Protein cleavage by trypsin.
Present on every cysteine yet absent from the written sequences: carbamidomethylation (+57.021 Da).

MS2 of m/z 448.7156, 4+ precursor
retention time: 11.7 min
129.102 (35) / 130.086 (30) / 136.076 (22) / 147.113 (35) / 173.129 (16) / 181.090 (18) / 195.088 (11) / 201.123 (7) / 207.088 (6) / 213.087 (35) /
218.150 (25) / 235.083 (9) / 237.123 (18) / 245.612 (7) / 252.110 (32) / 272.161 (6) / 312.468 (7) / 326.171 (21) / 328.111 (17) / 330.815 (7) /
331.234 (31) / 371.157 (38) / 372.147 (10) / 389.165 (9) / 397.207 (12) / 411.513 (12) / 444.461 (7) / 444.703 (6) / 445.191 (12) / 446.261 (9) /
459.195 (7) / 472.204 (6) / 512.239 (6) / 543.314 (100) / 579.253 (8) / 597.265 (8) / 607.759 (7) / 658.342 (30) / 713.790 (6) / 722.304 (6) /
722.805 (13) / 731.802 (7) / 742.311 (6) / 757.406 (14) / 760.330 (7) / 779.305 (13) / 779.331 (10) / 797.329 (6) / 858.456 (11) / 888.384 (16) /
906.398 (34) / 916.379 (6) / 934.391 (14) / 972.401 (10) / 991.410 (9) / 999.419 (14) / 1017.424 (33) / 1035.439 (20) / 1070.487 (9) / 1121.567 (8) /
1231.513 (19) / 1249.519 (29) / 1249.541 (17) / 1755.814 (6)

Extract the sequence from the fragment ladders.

With m/z 448.7156 and charge 4+, the precursor has a neutral mass of 1790.833 Da.

y series (read from the C-terminus; start 19.018, water plus a proton):
y1 147.113: +128.095 = K
y2 218.150: +71.037 = A
y3 331.234: +113.084 = L/I
y4 446.261: +115.027 = D
y5 543.314: +97.053 = P
y6 658.342: +115.028 = D
y7 757.406: +99.064 = V
y8 858.456: +101.050 = T
Delta mass, final y ion to intact peptide (MH+): 933.38 = residues not identified by this step

b fragments, read from the N-terminus, starting with one proton (1.007):
b2 252.110: +251.103 = possibly H + N (order not shown)
b3 389.165: +137.055 = H
b 797.329: +408.164 = residues not identified by this step
b 934.391: +137.062 = H
b 1035.439: +101.048 = T
b 1249.541: +214.102 = possibly D + V (order not shown)

Together the steps give [251.103]H[408.164]HTVDPDLAK, with each open stretch written as its mass. Each L may be isoleucine.

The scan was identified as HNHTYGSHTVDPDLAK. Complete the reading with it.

HN weighs 251.102, for the gap of 251.103.
TYGS weighs 408.164, for the gap of 408.164.
Whole peptide: calculated 1790.834 Da, measured 1790.833.

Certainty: very high, 99%
Peak labels:
- 129.102: y1-H2O+
- 130.086: y1-NH3+
- 136.076: imm Y
- 147.113: y1+
- 195.088: b3++
- 201.123: y2-NH3+
- 213.087: int(DP)
- 218.150: y2+
- 235.083: b2-NH3+
- 245.612: b4++
- 252.110: b2+
- 272.161: y5++
- 326.171: int(PDL)
- 328.111: int(DPD)
- 331.234: y3+
- 371.157: b3-H2O+
- 389.165: b3+
- 397.207: int(PDLA)
- 444.461: p-NH3++++
- 446.261: y4+
- 472.204: b4-H2O+
- 543.314: y5+
- 658.342: y6+
- 722.304: b13-H2O++
- 757.406: y7+
- 797.329: b7+
- 858.456: y8+
- 906.398: a8+
- 916.379: b8-H2O+
- 934.391: b8+
- 1017.424: b9-H2O+
- 1035.439: b9+
- 1121.567: y11-H2O+
- 1249.541: b11+